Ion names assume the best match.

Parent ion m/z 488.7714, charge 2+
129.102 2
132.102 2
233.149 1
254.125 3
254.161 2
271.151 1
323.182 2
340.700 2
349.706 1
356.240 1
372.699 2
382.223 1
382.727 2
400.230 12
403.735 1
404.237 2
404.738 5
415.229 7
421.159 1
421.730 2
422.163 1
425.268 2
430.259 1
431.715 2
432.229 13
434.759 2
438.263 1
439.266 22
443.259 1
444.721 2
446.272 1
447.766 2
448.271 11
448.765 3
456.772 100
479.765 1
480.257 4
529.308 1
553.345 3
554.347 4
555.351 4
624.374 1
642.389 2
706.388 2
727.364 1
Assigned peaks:
y1 +L 132.102
y2 +T 233.149
y4 +GR 446.272
y6 +LM[Oxidation] 706.388
b2 +NR 271.151
b6 2+ 372.699
y5-CH4SO 529.308
y6-CH4SO 642.389
b2-NH3 254.125
b6-NH3 727.364
a3 356.240
parent-CH4SO 2+ 456.772
parent-H2O 2+ 479.765
parent-NH3 2+ 480.257
Best hit: NRLM[Oxidation]GRTL
Assignment confidence: 0.90
Lower-ranked matches: none
PTMs: oxidation on M4 | Elemental formula: C39H73N15O12S | Theoretical neutral mass: 975.5284 Da | Mass error: -0.1 ppm | Explained intensity: 52% | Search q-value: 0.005 | Measured neutral mass: 975.528 Da | Order not fixed by the main ion series: N1-R2, L3-M4, G5-R6

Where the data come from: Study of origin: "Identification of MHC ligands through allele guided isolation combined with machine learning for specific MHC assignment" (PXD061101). The sample was sourced from Homo sapiens. Sample conditions: strain: LP-1; material: cell line MHC class I immunopeptides; extract: sequential acetonitrile elution (mix). No protease digestion was performed before the peptides were measured. MS2 spectra: HCD, acquired on Q Exactive.